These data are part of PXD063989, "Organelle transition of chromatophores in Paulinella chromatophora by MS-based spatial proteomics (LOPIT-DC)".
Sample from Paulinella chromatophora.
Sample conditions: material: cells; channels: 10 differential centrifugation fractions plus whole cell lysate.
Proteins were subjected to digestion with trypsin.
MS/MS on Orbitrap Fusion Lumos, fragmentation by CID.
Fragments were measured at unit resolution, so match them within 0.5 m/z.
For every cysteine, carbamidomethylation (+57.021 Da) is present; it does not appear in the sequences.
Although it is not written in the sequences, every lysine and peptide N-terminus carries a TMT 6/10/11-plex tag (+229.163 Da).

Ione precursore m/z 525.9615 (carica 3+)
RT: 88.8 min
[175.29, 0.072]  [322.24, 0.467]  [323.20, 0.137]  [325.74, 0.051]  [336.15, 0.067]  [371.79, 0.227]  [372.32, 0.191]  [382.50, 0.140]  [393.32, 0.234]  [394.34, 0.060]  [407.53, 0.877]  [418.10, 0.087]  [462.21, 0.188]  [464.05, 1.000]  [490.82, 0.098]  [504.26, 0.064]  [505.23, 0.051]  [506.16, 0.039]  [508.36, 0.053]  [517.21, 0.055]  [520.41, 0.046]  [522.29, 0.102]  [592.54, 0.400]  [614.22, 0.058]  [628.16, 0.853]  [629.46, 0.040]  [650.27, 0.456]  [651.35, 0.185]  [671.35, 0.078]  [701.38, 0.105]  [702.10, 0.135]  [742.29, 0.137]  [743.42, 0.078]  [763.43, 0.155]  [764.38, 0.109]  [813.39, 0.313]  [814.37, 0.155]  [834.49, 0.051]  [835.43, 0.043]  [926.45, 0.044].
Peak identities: 175.29: y1, 322.24: y2, 325.74: y5++, 371.79: b6++, 382.50: y6++, 393.32: y3, 394.34: y3 iso1, 407.53: b7++, 418.10: y7++, 464.05: b8++, 504.26: y4-H2O, 508.36: y10-H2O++, 517.21: y10++, 522.29: y4, 592.54: b10++, 614.22: b4, 628.16: b11++, 650.27: y5, 651.35: y5 iso1, 671.35: b5, 701.38: b12++, 742.29: b6, 743.42: b6 iso1, 763.43: y6, 813.39: b7, 814.37: b7 iso1, 834.49: y7, 926.45: b8
Proposed peptide: EAIAGAALQEAFR, firm
Modifications: only the fixed ones
Precursor mass error: +0.5 ppm
Share of listed intensity explained: 85%
Cleavages seen: 10 of 12
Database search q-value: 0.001
Source protein: Cell division protein FtsZ (ftsZ, B1X3L7)
Residues: 176-188
Measured neutral mass: 1574.863 Da
Order not fixed by the main ion series: E1-I3